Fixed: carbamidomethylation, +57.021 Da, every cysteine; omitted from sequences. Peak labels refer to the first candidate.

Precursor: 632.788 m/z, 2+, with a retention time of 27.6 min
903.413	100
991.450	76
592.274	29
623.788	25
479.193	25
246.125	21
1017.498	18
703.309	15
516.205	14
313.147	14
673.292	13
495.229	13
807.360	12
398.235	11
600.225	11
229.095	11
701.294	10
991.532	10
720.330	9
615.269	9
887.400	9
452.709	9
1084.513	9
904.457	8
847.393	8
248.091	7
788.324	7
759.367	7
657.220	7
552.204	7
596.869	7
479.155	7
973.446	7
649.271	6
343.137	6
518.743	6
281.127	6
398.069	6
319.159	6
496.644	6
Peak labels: {"y3 +DGK": 319.159, "y4 +C": 479.193, "y5 +L": 592.274, "y6 +Q": 720.330, "y7 +S": 807.360, "y8^2+ +P": 452.709, "y9 +S": 991.450, "b6": 673.292, "y6-NH3": 703.309, "b3-H2O": 343.137, "a2": 246.125, "internal PSQ": 313.147}
Top hit: CISPSQLCDGK - 99%
Formula: C50H85N15O19S2
Protein match: Low-density lipoprotein receptor-related protein 2-like (LOC113109615, A0A6P6Q7C9)
Order not fixed by the main ion series: C1-I2, D9-K11

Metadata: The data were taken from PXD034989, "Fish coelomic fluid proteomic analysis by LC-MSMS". The protease here was trypsin. The instrument used was timsTOF Pro.